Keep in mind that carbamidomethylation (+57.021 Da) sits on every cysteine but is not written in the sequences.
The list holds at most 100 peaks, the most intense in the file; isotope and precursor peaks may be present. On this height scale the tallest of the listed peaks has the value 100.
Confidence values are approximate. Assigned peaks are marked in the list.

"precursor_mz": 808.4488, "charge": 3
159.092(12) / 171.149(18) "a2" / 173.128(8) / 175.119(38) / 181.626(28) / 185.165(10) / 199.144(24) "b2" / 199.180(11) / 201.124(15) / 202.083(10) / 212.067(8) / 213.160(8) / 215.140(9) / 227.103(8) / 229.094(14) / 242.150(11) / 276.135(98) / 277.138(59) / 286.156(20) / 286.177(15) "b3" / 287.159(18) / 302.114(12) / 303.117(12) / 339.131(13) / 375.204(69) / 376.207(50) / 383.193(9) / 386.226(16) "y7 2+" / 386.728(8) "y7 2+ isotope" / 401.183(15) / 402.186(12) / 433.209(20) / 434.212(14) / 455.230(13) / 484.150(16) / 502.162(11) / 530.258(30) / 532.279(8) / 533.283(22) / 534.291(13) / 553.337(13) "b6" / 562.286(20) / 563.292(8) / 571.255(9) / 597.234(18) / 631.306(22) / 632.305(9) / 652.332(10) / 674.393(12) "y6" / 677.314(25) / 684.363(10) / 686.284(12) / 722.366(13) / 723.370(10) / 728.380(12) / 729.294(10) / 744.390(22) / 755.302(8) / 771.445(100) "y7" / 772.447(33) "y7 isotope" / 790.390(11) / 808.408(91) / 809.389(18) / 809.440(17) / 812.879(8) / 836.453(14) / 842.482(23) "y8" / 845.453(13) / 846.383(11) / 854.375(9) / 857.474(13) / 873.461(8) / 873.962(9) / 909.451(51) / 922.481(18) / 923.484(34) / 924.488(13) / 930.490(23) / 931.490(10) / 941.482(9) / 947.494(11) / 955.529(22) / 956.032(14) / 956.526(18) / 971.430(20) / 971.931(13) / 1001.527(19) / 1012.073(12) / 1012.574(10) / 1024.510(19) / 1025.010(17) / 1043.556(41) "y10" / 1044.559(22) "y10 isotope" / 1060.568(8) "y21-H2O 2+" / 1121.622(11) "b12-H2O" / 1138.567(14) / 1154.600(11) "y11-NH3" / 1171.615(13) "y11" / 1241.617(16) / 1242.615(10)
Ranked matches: {"VVSPGIDLSGLTLQSNAPPSMLVK": "fairly confident"}
PTMs: none
Elemental formula: C107H183N27O34S
Theoretical neutral mass: 2422.3141 Da
Mass error: +4.3 ppm
Intensity explained: 19%
Residues the ladder does not order: P4-I6, D7-L13, S15-N16, P19-K24

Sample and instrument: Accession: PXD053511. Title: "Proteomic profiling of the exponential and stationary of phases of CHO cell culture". Biological source: Cricetulus griseus. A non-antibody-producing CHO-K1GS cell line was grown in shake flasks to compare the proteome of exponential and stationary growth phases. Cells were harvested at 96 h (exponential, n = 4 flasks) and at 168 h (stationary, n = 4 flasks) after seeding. Digestion: trypsin. How were the spectra acquired? On Orbitrap Eclipse, using HCD.